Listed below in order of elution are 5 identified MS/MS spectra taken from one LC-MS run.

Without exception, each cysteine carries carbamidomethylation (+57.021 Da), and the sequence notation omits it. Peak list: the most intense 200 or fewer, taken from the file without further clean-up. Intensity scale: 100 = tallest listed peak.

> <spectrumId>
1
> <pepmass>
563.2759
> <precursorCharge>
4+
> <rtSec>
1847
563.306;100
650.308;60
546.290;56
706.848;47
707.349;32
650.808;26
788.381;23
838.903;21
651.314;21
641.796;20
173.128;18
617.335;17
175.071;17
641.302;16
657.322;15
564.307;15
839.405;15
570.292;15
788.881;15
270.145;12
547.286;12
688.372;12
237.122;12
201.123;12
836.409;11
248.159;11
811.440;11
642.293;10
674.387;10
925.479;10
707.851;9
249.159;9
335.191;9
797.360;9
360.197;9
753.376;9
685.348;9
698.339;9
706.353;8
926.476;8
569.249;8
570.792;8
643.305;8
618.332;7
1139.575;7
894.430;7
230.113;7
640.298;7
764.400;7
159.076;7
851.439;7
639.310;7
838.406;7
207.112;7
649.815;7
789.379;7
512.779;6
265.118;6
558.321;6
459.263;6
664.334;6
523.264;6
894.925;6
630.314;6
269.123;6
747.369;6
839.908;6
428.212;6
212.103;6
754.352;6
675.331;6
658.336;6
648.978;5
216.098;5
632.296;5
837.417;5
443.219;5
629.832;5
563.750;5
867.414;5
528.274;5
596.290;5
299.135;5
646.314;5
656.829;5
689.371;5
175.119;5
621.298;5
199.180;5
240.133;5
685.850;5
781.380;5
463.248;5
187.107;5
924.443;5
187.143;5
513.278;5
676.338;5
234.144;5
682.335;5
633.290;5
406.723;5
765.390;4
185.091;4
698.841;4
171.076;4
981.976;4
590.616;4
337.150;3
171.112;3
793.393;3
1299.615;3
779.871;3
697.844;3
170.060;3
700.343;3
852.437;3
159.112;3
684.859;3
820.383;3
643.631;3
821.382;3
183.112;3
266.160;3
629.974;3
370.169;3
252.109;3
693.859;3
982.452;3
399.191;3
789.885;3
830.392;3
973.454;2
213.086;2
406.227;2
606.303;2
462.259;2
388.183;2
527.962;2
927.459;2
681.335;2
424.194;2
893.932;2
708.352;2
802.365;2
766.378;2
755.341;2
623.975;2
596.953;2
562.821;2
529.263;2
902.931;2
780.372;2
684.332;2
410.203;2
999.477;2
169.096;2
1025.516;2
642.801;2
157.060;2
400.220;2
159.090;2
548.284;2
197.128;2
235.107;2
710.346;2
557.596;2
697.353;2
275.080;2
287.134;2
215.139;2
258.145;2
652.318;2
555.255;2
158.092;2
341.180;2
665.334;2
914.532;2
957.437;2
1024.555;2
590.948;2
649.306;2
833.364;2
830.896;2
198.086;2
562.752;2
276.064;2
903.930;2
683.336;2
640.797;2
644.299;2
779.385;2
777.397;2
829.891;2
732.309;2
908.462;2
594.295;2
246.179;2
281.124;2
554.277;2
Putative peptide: SSLGTQTYICN[Deamidated]VNHKPSNTK
P(correct): 0.99
Modified residues: deamidation on N11
Molecular formula: C94H152N28O34S
Explained intensity: 55%
Fragment matches: y11²⁺ at 650.31; y5 at 546.29; y12²⁺ at 706.85; y12²⁺ 13C at 707.35; y11²⁺ 13C at 650.81; y13²⁺ at 788.38; y14²⁺ at 838.90; y11²⁺ 13C2 at 651.31; y11-NH3²⁺ at 641.80; SL-CO internal at 173.13; b2 at 175.07; y11-H2O²⁺ at 641.30; b7-H2O at 657.32; y14²⁺ 13C at 839.41; y10²⁺ at 570.29; y13²⁺ 13C at 788.88; b3-H2O at 270.15; TY-CO internal at 237.12; SL internal at 201.12; y2 at 248.16; y7 at 811.44; y11-NH3²⁺ 13C at 642.29; y6 at 674.39; y8 at 925.48; y12²⁺ 13C2 at 707.85; y12-NH3²⁺ at 698.34; y8 13C at 926.48; y10²⁺ 13C at 570.79; y10 at 1139.58; y15-NH3²⁺ at 894.43; TQ internal at 230.11; GT internal at 159.08; b8 at 838.41; y13²⁺ 13C2 at 789.38; y9²⁺ at 512.78; TY internal at 265.12; y15-NH3²⁺ 13C at 894.93; GTQ-H2O internal at 269.12; y14²⁺ 13C2 at 839.91; b5-H2O at 428.21; TQ-H2O internal at 212.10; b7 at 675.33; NT internal at 216.10; y5-H2O at 528.27; PSN internal at 299.14; SLG-H2O internal at 240.13; y8²⁺ at 463.25; y9²⁺ 13C at 513.28; b7 13C at 676.34; PS internal at 185.09; y12-NH3²⁺ 13C at 698.84; y17²⁺ at 981.98; LG internal at 171.11; y11 at 1299.62; y13-NH3²⁺ at 779.87; y12-H2O²⁺ at 697.84; b8-H2O at 820.38; b8-H2O 13C at 821.38; SL-H2O internal at 183.11; HK internal at 266.16; NH internal at 252.11; y13²⁺ 13C3 at 789.89; y14-NH3²⁺ at 830.39; y17-NH3²⁺ at 973.45; y7²⁺ at 406.23; GTQT internal at 388.18; y15-H2O²⁺ at 893.93; y12²⁺ 13C3 at 708.35; y5-NH3 at 529.26; y15²⁺ at 902.93; y13-NH3²⁺ 13C at 780.37; b2-H2O at 157.06; LGTQ internal at 400.22; GTQ internal at 287.13; SLG internal at 258.15; y9 at 1024.56; y14-NH3²⁺ 13C at 830.90; NT-H2O internal at 198.09; CN[Deamidated] internal at 276.06; y13-H2O²⁺ at 779.39; y14-H2O²⁺ at 829.89; y8-NH3 at 908.46; PSN-H2O internal at 281.12

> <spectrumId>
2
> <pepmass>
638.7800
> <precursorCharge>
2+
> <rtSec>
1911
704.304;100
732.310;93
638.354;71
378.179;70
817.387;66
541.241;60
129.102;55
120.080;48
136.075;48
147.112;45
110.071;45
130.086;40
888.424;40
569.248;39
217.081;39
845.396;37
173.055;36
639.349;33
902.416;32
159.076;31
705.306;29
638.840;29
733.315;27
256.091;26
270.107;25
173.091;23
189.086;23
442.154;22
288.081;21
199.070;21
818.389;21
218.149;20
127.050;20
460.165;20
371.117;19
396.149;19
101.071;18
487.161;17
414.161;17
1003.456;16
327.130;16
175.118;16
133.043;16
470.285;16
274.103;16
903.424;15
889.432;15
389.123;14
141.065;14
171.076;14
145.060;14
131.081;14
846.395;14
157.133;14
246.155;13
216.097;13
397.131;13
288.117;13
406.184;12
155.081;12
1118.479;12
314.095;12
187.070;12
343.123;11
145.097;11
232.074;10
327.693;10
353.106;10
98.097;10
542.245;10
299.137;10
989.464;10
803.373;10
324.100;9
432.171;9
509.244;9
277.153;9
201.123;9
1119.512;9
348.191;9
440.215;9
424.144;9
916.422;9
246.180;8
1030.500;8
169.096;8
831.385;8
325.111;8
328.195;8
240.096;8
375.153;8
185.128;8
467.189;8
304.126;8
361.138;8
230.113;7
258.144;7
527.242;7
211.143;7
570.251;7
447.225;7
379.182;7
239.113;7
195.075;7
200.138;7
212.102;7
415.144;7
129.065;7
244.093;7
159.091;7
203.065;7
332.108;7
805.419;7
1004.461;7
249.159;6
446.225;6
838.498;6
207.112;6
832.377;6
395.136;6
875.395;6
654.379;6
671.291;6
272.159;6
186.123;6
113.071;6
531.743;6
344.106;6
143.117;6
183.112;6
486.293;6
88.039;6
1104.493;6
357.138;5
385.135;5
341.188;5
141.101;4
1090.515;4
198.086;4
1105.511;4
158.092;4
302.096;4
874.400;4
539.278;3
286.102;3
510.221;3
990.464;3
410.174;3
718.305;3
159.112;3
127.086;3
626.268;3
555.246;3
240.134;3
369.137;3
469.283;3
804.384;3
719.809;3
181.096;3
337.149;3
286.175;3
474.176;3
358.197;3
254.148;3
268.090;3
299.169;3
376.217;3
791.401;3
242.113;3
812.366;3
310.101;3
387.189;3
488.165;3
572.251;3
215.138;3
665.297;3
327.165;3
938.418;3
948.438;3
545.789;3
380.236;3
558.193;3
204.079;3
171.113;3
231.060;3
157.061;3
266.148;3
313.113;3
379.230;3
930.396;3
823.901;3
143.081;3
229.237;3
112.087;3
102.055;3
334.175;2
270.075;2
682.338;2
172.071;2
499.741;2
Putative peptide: [Carbamyl]-EDTALYYCAK
P(correct): 0.99
Modified residues: carbamylation on the N-terminus
Molecular formula: C55H81N13O20S
Explained intensity: 37%
Fragment matches: y5 at 704.30; y3 at 378.18; y6 at 817.39; y4 at 541.24; y1-H2O at 129.10; imm. Y at 136.08; y1 at 147.11; y1-NH3 at 130.09; y7 at 888.42; b1 at 173.06; y5 13C at 705.31; DTA-H2O internal at 270.11; b4-H2O at 442.15; b2 at 288.08; y6 13C at 818.39; y2 at 218.15; b4 at 460.17; b3-H2O at 371.12; YYC internal at 487.16; imm. C(cam) at 133.04; y7 13C at 889.43; a1 at 145.06; DTA internal at 288.12; y4 13C at 542.25; y8 at 989.46; a4 at 432.17; y2-NH3 at 201.12; ALY internal at 348.19; LYY internal at 440.22; a3 at 361.14; y3 13C at 379.18; y2-H2O at 200.14; YCA internal at 395.14; imm. D at 88.04; y9 at 1104.49; y8 13C at 990.46; b6-H2O at 718.31; TAL internal at 286.18; YYC internal 13C at 488.17; imm. E at 102.06

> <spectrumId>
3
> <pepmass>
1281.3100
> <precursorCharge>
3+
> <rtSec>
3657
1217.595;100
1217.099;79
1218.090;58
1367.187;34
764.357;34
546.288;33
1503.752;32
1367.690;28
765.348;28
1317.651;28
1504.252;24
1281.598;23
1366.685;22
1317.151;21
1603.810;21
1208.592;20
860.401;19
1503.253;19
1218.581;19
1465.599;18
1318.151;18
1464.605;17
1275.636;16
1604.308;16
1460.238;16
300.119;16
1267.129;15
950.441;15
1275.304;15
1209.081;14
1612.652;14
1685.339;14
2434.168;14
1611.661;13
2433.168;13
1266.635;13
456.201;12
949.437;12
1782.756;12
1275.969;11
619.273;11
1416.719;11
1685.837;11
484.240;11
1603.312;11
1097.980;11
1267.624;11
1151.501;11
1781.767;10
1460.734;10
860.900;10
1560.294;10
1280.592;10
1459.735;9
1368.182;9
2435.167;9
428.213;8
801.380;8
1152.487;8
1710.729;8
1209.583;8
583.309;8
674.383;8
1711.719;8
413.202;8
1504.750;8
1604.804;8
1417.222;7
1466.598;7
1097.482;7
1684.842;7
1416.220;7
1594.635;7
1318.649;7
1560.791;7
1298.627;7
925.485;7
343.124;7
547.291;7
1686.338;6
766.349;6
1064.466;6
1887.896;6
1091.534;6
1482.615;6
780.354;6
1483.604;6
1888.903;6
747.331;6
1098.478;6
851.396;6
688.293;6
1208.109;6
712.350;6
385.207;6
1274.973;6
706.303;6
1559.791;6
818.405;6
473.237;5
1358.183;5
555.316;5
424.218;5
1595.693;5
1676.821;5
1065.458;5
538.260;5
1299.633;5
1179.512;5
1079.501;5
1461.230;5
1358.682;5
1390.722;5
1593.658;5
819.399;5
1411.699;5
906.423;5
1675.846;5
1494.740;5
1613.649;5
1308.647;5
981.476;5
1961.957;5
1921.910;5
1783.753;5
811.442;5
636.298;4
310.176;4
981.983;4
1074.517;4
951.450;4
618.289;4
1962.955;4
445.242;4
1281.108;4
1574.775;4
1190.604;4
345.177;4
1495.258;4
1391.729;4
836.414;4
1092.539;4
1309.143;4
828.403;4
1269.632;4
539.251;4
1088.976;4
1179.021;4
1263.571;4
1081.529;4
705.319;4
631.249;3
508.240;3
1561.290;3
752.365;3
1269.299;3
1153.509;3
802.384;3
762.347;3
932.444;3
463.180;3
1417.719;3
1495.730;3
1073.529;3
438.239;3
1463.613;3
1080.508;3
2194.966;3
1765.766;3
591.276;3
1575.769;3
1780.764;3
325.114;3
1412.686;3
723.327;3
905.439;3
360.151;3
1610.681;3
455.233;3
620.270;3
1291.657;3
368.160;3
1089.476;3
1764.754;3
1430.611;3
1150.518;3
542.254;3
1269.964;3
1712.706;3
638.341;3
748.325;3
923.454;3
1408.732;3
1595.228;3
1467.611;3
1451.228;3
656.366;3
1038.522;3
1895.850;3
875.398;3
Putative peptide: QSSGLYSLSSVVTVPSSSLGTQTYICNVNHKPSNTK at M+1
P(correct): 0.90
Modified residues: only the fixed ones
Molecular formula: C164H266N46O58S
Explained intensity: 59%
Fragment matches: y22²⁺ 13C at 1217.60; y22²⁺ at 1217.10; y22²⁺ 13C2 at 1218.09; y25²⁺ 13C at 1367.19; y5 at 546.29; y28²⁺ 13C at 1503.75; y25²⁺ 13C2 at 1367.69; y24²⁺ 13C at 1317.65; y28²⁺ 13C2 at 1504.25; y25²⁺ at 1366.69; y24²⁺ at 1317.15; y30²⁺ 13C at 1603.81; y28²⁺ at 1503.25; y24²⁺ 13C2 at 1318.15; prec-NH3³⁺ 13C at 1275.64; y30²⁺ 13C2 at 1604.31; y27²⁺ 13C at 1460.24; y23²⁺ 13C at 1267.13; prec-NH3³⁺ at 1275.30; y31²⁺ 13C at 1685.34; y22 13C at 2434.17; y22 at 2433.17; y23²⁺ at 1266.64; prec-NH3³⁺ 13C2 at 1275.97; b6-NH3 at 619.27; y26²⁺ 13C at 1416.72; y31²⁺ 13C2 at 1685.84; y30²⁺ at 1603.31; y23²⁺ 13C2 at 1267.62; y27²⁺ 13C2 at 1460.73; y29²⁺ 13C at 1560.29; y27²⁺ at 1459.74; y25²⁺ 13C3 at 1368.18; y22 13C2 at 2435.17; y6 at 674.38; y28²⁺ 13C3 at 1504.75; y30²⁺ 13C3 at 1604.80; y26²⁺ 13C2 at 1417.22; y31²⁺ at 1684.84; y26²⁺ at 1416.22; y24²⁺ 13C3 at 1318.65; y29²⁺ 13C2 at 1560.79; y11 at 1298.63; y8 at 925.49; b4-NH3 at 343.12; y5 13C at 547.29; y31²⁺ 13C3 at 1686.34; y16-NH3 at 1887.90; b11-H2O at 1091.53; y16-NH3 13C at 1888.90; TVPS internal at 385.21; prec-H2O³⁺ at 1274.97; b7-NH3 at 706.30; y29²⁺ at 1559.79; b8-H2O at 818.41; b5 at 473.24; y25-NH3²⁺ at 1358.18; y11 13C at 1299.63; y27²⁺ 13C3 at 1461.23; y25-NH3²⁺ 13C at 1358.68; b14-H2O at 1390.72; y12 at 1411.70; b9-NH3 at 906.42; y28-NH3²⁺ at 1494.74; y24-NH3²⁺ at 1308.65; y17²⁺ at 981.48; y17 at 1961.96; y7 at 811.44; b6 at 636.30; y17²⁺ 13C at 981.98; b6-H2O at 618.29; y17 13C at 1962.96; a5 at 445.24; y13 at 1574.78; b12-H2O at 1190.60; y3-NH3 at 345.18; b14-H2O 13C at 1391.73; b8 at 836.41; b11-H2O 13C at 1092.54; y24-NH3²⁺ 13C at 1309.14; y19²⁺ at 1081.53; b7-H2O at 705.32; y29²⁺ 13C3 at 1561.29; y26²⁺ 13C3 at 1417.72; y13 13C at 1575.77; b7 at 723.33; b9-H2O at 905.44; b4 at 360.15; b13-H2O at 1291.66; b9 at 923.45; b14 at 1408.73; y27-NH3²⁺ at 1451.23; y6-H2O at 656.37

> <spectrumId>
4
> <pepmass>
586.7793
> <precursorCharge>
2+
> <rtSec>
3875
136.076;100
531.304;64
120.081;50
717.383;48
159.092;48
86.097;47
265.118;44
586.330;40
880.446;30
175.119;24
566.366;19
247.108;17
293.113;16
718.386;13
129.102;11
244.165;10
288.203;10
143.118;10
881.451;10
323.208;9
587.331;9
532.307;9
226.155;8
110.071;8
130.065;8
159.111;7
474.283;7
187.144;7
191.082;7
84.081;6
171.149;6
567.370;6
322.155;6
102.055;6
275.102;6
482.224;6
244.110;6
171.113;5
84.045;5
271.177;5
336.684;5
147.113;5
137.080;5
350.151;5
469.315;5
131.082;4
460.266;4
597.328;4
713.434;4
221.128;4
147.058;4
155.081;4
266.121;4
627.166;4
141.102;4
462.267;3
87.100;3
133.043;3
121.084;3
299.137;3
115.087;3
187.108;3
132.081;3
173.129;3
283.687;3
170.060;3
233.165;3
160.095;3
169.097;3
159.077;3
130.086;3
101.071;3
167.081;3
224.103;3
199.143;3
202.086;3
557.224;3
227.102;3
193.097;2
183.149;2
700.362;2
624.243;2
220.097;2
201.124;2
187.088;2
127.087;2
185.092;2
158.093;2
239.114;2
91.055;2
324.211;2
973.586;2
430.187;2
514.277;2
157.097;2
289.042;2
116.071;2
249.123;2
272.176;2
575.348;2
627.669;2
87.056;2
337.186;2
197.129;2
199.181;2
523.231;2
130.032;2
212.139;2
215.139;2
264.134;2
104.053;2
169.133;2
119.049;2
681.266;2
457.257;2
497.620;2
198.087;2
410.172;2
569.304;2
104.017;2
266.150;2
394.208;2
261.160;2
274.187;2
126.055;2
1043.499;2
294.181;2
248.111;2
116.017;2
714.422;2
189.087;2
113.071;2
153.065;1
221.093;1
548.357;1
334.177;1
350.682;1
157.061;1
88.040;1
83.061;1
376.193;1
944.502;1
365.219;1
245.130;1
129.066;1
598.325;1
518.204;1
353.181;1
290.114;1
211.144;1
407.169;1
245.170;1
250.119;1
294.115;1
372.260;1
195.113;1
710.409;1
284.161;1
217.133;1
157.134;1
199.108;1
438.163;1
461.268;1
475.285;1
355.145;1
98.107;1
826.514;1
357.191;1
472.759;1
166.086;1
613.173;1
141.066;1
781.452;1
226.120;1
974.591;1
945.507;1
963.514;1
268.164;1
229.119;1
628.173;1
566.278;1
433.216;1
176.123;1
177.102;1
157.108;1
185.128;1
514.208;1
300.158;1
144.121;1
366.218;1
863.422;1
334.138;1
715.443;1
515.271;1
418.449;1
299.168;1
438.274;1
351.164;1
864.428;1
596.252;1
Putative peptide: [Acetyl]-SYYWGWIR
P(correct): 0.99
Modified residues: acetylation on the N-terminus
Molecular formula: C59H73N13O13
Explained intensity: 51%
Fragment matches: imm. Y at 136.08; y4 at 531.30; y5 at 717.38; imm. W at 159.09; imm. L/I at 86.10; a2 at 265.12; y6 at 880.45; y1 at 175.12; b2 at 293.11; y5 13C at 718.39; y2 at 288.20; y6 13C at 881.45; y4 13C at 532.31; y3 at 474.28; YW-CO internal at 322.16; a1 at 102.06; b2-H2O at 275.10; WG internal at 244.11; y2-NH3 at 271.18; imm. Y 13C at 137.08; YW internal at 350.15; a2 13C at 266.12; imm. L/I 13C at 87.10; imm. W 13C at 160.10; y5-NH3 at 700.36; b4-H2O at 624.24; y1-NH3 at 158.09; WGW internal at 430.19; y4-NH3 at 514.28; b5-H2O at 681.27; y3-NH3 at 457.26; y5-NH3²⁺ at 350.68; YWG internal at 407.17; b2 13C at 294.12; b3-H2O at 438.16; y3 13C at 475.29; GWI internal at 357.19; y1 13C at 176.12; y1-H2O at 157.11; y6-NH3 at 863.42; y6-NH3 13C at 864.43

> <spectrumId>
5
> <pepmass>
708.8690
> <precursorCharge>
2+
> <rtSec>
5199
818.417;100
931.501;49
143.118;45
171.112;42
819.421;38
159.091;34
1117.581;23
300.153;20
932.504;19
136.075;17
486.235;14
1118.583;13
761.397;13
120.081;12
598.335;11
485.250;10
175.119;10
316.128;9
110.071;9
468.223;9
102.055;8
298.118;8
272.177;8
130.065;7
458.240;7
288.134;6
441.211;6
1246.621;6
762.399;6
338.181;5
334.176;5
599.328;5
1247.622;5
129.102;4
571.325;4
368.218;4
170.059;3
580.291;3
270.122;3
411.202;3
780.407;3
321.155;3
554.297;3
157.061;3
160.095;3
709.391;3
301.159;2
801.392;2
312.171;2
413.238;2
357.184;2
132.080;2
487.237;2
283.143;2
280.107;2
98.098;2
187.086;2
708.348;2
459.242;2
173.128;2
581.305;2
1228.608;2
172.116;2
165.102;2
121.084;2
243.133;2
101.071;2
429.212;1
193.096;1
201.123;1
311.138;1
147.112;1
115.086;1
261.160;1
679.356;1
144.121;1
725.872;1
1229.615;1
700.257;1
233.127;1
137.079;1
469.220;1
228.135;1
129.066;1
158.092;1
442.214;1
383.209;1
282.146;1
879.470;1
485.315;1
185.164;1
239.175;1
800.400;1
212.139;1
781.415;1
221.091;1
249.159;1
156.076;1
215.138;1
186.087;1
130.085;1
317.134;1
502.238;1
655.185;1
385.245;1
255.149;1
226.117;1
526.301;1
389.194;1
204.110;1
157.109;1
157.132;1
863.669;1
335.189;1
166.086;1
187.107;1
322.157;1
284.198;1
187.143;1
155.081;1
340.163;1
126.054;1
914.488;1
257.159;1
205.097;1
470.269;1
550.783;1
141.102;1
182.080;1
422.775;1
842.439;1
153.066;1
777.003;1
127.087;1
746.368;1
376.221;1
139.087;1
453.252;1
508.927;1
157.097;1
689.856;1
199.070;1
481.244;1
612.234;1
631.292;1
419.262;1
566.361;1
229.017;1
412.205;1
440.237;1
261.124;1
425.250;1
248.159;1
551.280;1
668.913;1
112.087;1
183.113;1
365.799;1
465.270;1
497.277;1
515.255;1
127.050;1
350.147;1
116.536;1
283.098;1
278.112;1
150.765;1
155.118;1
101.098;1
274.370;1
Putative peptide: [Acetyl]-RTWLGYLFYR
P(correct): 0.90
Modified residues: acetylation on the N-terminus
Molecular formula: C70H97N17O15
Explained intensity: 70%
Fragment matches: y6 at 818.42; y7 at 931.50; LG-CO internal at 143.12; LG internal at 171.11; y6 13C at 819.42; imm. W at 159.09; y8 at 1117.58; y7 13C at 932.50; imm. Y at 136.08; y8 13C at 1118.58; y5 at 761.40; imm. F at 120.08; y4 at 598.34; y3 at 485.25; y1 at 175.12; y3-NH3 at 468.22; b7-NH3²⁺ at 458.24; TW internal at 288.13; y5 13C at 762.40; y2 at 338.18; LGY internal at 334.18; b4 at 599.33; TW-H2O internal at 270.12; y2-NH3 at 321.16; imm. W 13C at 160.10; b2-NH3 at 283.14; y4-NH3 at 581.31; LG internal 13C at 172.12; imm. F 13C at 121.08; GY-CO internal at 193.10; FY internal at 311.14; LF internal at 261.16; LG-CO internal 13C at 144.12; imm. Y 13C at 137.08; b3-NH3 at 469.22; y1-NH3 at 158.09; GY internal at 221.09; y1-H2O at 157.11; y2-NH3 13C at 322.16; b7-H2O at 914.49; y8-NH3²⁺ at 550.78; GYLF internal at 481.24; y8-NH3²⁺ 13C at 551.28; imm. R-NH3 at 112.09

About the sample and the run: The sample was prepared from Homo sapiens. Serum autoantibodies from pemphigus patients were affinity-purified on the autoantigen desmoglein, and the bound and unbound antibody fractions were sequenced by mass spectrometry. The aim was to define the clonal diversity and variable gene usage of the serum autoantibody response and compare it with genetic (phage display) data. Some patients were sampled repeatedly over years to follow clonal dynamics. Serum IgG affinity-purified on desmoglein (Dsg1/Dsg3); bound and unbound fractions, heavy chains analysed, digested and run by LC-MS/MS on a Q Exactive Plus. Recorded for this sample: material: serum antibodies; extract: desmoglein affinity column unbound fraction; method: LC-MS/MS, Q Exactive Plus. MS2 fragmentation method: HCD.